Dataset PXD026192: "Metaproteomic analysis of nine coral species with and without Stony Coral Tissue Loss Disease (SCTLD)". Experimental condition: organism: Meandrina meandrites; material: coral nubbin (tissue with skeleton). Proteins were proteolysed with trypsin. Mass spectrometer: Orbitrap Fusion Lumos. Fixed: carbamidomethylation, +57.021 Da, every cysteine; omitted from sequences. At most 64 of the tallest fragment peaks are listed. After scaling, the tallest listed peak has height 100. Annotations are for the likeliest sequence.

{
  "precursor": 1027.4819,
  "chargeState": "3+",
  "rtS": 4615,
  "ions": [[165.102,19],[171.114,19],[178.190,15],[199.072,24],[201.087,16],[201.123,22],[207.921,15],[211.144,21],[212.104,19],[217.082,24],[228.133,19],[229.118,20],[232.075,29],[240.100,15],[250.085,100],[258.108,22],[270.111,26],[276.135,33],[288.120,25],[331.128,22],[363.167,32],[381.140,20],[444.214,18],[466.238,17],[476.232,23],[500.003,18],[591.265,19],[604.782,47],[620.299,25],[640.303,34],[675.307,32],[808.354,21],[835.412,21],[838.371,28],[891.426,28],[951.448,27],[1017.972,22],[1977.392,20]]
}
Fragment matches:
| m/z | ion |
|---|---|
| 250.085 | y2 |
| 276.135 | b2 |
| 363.167 | b3 |
| 232.075 | y2-18 |
| 838.371 | b8 |
| 951.448 | b9 |
| 288.120 | int. EAS |
| 620.299 | b6 |
Top hit: FQSSAVM[Oxidation]ALQEASEAYLVGLFEDTNLCA - 60%